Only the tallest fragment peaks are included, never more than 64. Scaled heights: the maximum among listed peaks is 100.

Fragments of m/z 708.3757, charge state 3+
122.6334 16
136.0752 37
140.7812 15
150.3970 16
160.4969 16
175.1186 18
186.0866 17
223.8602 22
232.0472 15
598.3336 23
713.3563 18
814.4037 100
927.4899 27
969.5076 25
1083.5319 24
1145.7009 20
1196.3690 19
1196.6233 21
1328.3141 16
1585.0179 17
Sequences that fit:
1) GQDSRPILSELITDYLFR (confidence 90%)
Modifications: none
Formula: C95H151N25O30
Calculated monoisotopic mass: 2122.1059 Da
Bonds covered: 7 of 17
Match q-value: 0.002
Stretches of unproven order: G1-Q2, D3-E10, Y15-F17
Explained peaks:
| m/z | ion |
|---|---|
| 175.1186 | y1 |
| 598.3336 | y4 |
| 713.3563 | y5 |
| 814.4037 | y6 |
| 927.4899 | y7 |
| 969.5076 | y16^2 |
| 186.0866 | b2 |
| 1083.5319 | b10 |
| 1196.6233 | b11 |
| 136.0752 | Y immonium |

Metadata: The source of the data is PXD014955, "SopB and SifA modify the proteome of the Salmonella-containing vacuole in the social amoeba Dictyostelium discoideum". The study covers Dictyostelium discoideum and Salmonella enterica subsp. enterica serovar Typhimurium str. 14028S. Experimental condition: fraction: gel slice 5. Proteolysis: trypsin. Fragmentation: HCD; instrument: Q Exactive.